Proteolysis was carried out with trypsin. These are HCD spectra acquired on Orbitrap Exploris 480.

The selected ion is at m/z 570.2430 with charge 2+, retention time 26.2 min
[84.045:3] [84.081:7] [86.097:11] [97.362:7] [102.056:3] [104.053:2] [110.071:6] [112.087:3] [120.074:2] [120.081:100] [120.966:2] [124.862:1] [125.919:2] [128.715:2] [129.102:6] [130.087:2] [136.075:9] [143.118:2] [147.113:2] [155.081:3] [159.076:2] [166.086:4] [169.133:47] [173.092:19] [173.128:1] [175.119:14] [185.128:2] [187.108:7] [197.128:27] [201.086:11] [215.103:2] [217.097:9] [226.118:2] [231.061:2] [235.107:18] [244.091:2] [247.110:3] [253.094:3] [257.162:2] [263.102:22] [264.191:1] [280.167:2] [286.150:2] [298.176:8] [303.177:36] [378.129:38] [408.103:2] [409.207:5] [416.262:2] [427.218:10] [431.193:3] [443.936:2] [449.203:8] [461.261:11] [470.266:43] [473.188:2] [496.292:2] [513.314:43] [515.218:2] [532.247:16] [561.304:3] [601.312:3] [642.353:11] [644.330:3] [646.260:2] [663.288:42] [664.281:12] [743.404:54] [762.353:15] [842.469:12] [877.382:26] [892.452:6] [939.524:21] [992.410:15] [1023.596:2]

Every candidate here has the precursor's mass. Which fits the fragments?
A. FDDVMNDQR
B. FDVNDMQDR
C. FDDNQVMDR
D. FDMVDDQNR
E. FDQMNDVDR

Option A. b and y ion matches: 9 for A, 5 for B, 6 for C, 5 for D and 4 for E.

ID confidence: 0.99
Interpreted peaks:
y1 175.12
y2 303.18
y4 532.25
y5 663.29
y6 762.35
y7 877.38
y8 992.41
b2 263.10
b3 378.13
y2-NH3 286.15
y4-NH3 515.22
y5-NH3 646.26
a2 235.11
internal DV-CO 187.11
internal DV 215.10
internal DD 231.06
internal DQ 244.09
Imm-Q-NH3 84.05
Imm-M 104.05
Imm-R-NH3 112.09
Imm-F 120.08
Likely interfering peptide: AEPVTEPGAIR [z=2] - b2 201.09, y4 416.26, y5 513.31, y6 642.35, y7 743.40, y8 842.47, y9 939.52